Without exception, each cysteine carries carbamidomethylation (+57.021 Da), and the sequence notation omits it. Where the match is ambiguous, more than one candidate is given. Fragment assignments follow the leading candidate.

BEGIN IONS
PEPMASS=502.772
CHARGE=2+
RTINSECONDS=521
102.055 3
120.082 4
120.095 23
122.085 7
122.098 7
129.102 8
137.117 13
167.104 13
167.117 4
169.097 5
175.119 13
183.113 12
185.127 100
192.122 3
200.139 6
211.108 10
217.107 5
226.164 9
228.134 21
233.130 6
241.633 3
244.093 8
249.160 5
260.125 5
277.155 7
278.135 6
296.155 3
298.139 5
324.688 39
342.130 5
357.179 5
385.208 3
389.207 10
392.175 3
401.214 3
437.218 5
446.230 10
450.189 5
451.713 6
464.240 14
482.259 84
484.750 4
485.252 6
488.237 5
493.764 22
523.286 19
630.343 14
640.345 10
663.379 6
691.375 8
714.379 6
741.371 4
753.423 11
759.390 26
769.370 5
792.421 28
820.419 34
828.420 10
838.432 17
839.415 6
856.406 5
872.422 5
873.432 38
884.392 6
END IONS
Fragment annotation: 185.127 (y_1); 482.259 (y_4); 324.688 (y_5^2); 820.419 (b_7); 792.421 (a_7); 493.764 (parent-H2O^2); 228.134 (b_2); 523.286 (b_4); 446.230 (y_7^2); 211.108 (b_2-NH3); 389.207 (y_6^2); 244.093 (int. NE); 691.375 (b_6); 200.139 (a_2); 663.379 (a_6); 169.097 (int. PA); 298.139 (int. PAE); 357.179 (b_3); 167.117 (y_1-H2O); 102.055 (immonium E); 241.633 (y_4^2); 385.208 (y_3)
Peptide: LNER[Label:13C(6)15N(4)]PAER[Label:13C(6)15N(4)]
Confidence: very high
Mods: a heavy SILAC label on R4 and a heavy SILAC label on R8
Calculated mass: 1003.5314 Da
Explained intensity: 54%
Cleavages seen: 7 of 7
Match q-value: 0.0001
Organism: Homo sapiens
Stretches of unproven order: none

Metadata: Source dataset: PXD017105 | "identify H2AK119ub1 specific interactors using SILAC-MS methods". Sample from Homo sapiens. Conditions of this sample: strain: HEK293T; material: nuclear extract pull-down; extract: mononucleosome pull-down, in-gel digest; bait: H2AK119ub1 mononucleosome and unmodified H2A mononucleosome mixed. Proteolysis was carried out with trypsin. Tandem mass spectra were obtained on Q Exactive by means of HCD fragmentation.